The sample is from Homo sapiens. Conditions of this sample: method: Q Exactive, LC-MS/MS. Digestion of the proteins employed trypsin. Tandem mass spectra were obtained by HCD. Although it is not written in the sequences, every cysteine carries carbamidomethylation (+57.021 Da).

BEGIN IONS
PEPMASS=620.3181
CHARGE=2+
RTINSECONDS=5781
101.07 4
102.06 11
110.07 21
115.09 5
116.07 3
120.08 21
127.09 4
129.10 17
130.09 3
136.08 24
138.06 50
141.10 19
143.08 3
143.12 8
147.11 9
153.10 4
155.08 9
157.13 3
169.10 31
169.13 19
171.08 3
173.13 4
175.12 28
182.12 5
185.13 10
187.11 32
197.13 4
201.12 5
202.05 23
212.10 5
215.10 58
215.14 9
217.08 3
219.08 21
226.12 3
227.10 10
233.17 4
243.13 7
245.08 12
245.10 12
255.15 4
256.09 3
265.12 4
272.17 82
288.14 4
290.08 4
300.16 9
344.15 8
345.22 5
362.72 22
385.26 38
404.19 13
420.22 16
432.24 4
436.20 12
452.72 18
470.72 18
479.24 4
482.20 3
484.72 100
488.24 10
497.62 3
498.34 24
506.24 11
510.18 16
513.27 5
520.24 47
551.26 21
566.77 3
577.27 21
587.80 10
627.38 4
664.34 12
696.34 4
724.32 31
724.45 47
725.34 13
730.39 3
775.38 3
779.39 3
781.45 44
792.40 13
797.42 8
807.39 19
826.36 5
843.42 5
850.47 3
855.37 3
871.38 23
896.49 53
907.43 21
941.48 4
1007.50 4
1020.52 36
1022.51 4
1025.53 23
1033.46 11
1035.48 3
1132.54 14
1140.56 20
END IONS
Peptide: VDEN[Deamidated]GPELLPR (confidence 90%)
Modified residues: deamidation on N4; Elemental formula: C53H86N14O20; Calculated monoisotopic mass: 1238.6143 Da; Mass error: +5.9 ppm; Explained intensity: 31%; Bond coverage: 10 of 10; Order not shown by the fragments: none
Annotation: E immonium = 102.06, y1+ = 175.12, a2+ = 187.11, b2+ = 215.10, y2-NH3+ = 255.15, y2+ = 272.17, b3+ = 344.15, y6++ = 362.72, y3+ = 385.26, y4+ = 498.34, y9++ = 513.27, y5+ = 627.38, y7+ = 781.45, b8+ = 855.37, y8+ = 896.49, y9+ = 1025.53, y10+ = 1140.56